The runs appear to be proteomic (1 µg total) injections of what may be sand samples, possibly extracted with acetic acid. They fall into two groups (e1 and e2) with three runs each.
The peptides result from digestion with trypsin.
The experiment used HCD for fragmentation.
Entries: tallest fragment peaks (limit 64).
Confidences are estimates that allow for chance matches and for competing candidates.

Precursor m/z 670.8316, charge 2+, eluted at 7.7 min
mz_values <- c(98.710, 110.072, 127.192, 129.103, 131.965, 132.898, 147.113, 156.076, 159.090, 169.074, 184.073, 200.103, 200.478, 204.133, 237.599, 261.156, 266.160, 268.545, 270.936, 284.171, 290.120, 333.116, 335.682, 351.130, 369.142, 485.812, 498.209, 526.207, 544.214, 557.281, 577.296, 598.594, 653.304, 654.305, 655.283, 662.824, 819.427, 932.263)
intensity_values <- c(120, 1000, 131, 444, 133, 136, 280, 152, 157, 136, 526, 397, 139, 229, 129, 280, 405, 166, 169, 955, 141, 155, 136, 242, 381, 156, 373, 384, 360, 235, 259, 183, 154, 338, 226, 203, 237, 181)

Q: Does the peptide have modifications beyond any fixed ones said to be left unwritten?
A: Modifications to report: none.

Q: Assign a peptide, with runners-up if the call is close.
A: AQANHELSQTGGK
ID confidence: 0.99

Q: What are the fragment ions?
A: 110.072 (immonium H), 129.103 (y1-H2O), 200.103 (b2), 147.113 (y1), 261.156 (y3), 577.296 (y6), 819.427 (y8), 204.133 (y2)